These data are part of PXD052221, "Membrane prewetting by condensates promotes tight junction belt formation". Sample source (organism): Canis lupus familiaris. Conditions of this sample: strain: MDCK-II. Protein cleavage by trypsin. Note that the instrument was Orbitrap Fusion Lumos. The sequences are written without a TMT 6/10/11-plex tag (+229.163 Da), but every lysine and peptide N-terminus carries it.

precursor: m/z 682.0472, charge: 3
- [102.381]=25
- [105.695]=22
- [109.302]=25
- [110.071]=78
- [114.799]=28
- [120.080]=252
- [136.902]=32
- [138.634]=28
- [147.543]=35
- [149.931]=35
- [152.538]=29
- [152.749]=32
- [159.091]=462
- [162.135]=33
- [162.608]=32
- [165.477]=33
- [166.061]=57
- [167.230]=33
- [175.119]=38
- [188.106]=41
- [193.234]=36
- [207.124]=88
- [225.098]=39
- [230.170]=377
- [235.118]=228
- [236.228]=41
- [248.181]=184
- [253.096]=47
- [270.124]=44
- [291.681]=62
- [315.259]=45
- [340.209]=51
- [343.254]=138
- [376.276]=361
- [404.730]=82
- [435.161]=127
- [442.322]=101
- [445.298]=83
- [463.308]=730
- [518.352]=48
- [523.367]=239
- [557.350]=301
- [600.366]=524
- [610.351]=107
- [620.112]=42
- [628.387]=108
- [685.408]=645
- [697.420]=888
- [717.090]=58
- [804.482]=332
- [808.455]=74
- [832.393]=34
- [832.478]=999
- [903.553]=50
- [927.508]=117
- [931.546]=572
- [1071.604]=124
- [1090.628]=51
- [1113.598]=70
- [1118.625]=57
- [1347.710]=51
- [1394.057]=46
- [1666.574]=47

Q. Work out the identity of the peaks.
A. {"376.276": "y1 +K", "463.308": "y2 +S", "600.366": "y3 +H", "697.420": "y4 +P", "927.508": "y6 +TE", "1113.598": "y7 +W", "343.254": "b1 +L", "442.322": "b2 +V", "557.350": "b3 +D", "628.387": "b4 +A", "685.408": "b5 +G", "832.478": "b6 +F", "931.546": "b7 +V", "1347.710": "b10 +WTE", "445.298": "y2-H2O", "291.681": "y3-H2O²⁺", "340.209": "y4-H2O²⁺", "808.455": "y5-H2O", "404.730": "y5-H2O²⁺", "315.259": "a1", "804.482": "a6", "903.553": "a7", "207.124": "internal-PH-CO", "225.098": "internal-HS", "235.118": "internal-PH", "110.071": "imm. H", "120.080": "imm. F", "159.091": "imm. W", "230.170": "tag ion"}

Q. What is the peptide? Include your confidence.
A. LVDAGFVWTEPHSK
Confidence: high, 99%

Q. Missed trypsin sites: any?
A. Zero.